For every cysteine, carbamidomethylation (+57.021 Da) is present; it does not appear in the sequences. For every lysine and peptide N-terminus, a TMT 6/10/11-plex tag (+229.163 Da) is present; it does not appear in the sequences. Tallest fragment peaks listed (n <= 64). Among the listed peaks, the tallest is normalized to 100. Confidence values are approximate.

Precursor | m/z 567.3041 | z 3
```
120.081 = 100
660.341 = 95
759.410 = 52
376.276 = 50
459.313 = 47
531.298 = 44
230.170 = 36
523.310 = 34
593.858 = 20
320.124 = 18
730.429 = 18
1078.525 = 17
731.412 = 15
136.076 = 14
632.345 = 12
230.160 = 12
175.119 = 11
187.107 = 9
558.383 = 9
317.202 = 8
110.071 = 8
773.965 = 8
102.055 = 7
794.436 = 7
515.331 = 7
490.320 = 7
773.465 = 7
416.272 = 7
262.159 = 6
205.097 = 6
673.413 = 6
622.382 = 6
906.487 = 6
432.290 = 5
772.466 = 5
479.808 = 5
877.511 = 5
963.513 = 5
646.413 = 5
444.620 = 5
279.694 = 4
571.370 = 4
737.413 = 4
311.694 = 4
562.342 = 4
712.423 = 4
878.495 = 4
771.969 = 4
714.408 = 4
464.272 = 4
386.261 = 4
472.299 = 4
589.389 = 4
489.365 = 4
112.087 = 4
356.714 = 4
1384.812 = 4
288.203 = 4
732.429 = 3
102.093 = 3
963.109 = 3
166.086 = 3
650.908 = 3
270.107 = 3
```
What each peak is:
y1 +K	376.28
y2 +M[Oxidation]	523.31
y2 2+	262.16
y3 +V	622.38
y3 2+	311.69
y4 +D	737.41
y5 +G	794.44
b1 +S	317.20
b2 +V	416.27
b3 +D	531.30
b4 +E	660.34
b5 +V	759.41
b6 +F	906.49
b7 +G	963.51
b8 +D	1078.53
y2-CH4SO	459.31
y2-CH4SO 2+	230.16
y3-CH4SO	558.38
y3-CH4SO 2+	279.69
y4-CH4SO	673.41
y5-CH4SO	730.43
a4	632.35
a5	731.41
int(FG)	205.10
int(FGD)	320.12
E immonium	102.06
F immonium	120.08
whole tag	230.17
Suggested sequence: SVDEVFGDVM[Oxidation]K, probability 0.99
Mods: oxidation on M10 | Calculated monoisotopic mass: 1698.8904 Da | Mass error: +0.0 ppm | Bonds covered: 10 of 10 | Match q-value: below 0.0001 | From protein: UMP-CMP kinase (Cmpk1, Q4KM73) | Location: 180-190 | Protein's organism: Rattus norvegicus | Residues whose order the peaks leave open: none

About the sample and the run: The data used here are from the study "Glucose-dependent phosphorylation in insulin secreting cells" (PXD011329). Sampled organism(s): Rattus norvegicus. Conditions of this sample: strain: INS-1E; material: cell lysate; medium: Krebs-Ringer bicarbonate HEPES buffer; multiplexed conditions: high glucose 16.7 mM and low glucose 2.5 mM at 5, 30 and 60 min. Digest: trypsin. Measured on LTQ Orbitrap Elite.